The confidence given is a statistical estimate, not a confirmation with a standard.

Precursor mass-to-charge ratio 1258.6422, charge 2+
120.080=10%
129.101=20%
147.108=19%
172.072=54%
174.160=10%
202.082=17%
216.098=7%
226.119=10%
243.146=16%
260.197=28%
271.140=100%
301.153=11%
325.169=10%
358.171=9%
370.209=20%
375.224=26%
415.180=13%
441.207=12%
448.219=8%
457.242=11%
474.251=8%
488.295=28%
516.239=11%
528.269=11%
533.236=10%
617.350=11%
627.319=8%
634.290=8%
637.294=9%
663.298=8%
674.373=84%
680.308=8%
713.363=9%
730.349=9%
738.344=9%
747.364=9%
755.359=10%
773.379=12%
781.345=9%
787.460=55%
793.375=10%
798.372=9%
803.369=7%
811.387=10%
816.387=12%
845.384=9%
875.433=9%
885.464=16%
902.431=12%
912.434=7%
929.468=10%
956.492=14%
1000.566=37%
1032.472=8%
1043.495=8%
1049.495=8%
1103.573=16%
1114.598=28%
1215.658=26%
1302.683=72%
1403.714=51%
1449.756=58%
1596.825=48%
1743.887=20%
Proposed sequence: GNVVSTNTFFFSTNNVIGEIDIK
Confidence: confident, 99%
Alternatives: none found
PTMs: none
Formula: C113H174N28O37
Share of listed intensity explained: 60%
Specificity: one end was not made by the enzyme
Order not fixed by the main ion series: G1-N2, T6-T8, T13-N14, N15-V16, E19-I20, I22-K23
What each peak is: 271.140 is b3 | 674.373 is y6 | 1302.683 is y12 | 1449.756 is y13 | 787.460 is y7 | 172.072 is b2 | 1596.825 is y14 | 1000.566 is y9 | 260.197 is y2 | 375.224 is y3 | 1215.658 is y11 | 129.101 is y1-18 | 1743.887 is y15 | 370.209 is b4 | 243.146 is a3 | 415.180 is GEID internal | 773.379 is b8 | 902.431 is b9-18 | 617.350 is y5 | 457.242 is b5 | 120.080 is imm(F) | 1049.495 is b10-18 | 216.098 is TN internal

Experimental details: Peptides were generated by digestion with trypsin.